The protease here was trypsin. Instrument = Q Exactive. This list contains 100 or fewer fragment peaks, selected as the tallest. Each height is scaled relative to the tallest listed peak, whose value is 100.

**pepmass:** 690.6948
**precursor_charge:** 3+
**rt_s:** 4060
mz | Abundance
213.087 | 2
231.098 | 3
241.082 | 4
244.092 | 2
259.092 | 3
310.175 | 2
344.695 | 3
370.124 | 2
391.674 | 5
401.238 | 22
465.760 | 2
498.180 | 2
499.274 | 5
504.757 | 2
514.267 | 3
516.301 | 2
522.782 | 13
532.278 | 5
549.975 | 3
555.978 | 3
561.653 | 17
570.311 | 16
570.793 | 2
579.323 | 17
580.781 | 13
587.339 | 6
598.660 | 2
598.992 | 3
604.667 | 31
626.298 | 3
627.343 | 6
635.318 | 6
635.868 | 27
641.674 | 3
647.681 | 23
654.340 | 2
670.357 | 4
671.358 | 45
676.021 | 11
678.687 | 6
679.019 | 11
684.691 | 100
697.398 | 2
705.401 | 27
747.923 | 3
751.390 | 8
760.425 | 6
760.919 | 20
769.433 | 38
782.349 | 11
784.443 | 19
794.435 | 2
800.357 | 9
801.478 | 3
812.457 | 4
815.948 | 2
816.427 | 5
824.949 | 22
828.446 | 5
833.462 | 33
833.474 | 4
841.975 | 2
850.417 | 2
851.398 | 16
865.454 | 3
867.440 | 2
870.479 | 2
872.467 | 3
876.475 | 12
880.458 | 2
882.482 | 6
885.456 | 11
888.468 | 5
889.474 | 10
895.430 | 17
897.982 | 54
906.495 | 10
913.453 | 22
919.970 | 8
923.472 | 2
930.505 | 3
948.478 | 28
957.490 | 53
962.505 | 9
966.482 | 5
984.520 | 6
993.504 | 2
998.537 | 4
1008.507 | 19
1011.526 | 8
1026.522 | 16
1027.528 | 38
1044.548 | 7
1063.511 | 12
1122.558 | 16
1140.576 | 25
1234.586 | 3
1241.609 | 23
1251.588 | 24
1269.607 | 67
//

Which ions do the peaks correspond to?
684.691: parent-18^3+, 1269.607: b10, 897.982: y15-17^2+, 671.358: y6-17, 769.433: y13-17^2+, 1027.528: y9-17, 833.462: y14-17^2+, 604.667: y15^3+, 948.478: b16^2+, 635.868: y11^2+, 705.401: y12-17^2+, 1140.576: b9, 1251.588: b10-18, 647.681: y16^3+, 1241.609: a10, 401.238: y7^2+, 784.443: y7-17, 1008.507: b8-18, 895.430: b7-18, 561.653: y14^3+, 579.323: y10^2+, 1026.522: b8, 570.311: y5-17, 1122.558: b9-18, 522.782: y9^2+, 782.349: b6-18, 906.495: y15^2+, 800.357: b6, 962.505: y16-17^2+, 919.970: b15^2+, 1044.548: y9, 627.343: y11-17^2+, 587.339: y5, 635.318: b10^2+, 391.674: b6-18^2+, 499.274: y4-17, 241.082: b2-18, 231.098: a2, 801.478: y7, 514.267: y9-17^2+, 930.505: y8, 344.695: y6^2+, 259.092: b2, 626.298: b10-18^2+, 370.124: b3-18, 465.760: y8^2+, 516.301: y4, 570.793: b9^2+, 498.180: b4-18, 504.757: b8-18^2+, 841.975: y14^2+, 244.092: int(NE)

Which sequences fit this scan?
EEEQQRLINELTAQRGR
Estimated probability: 0.99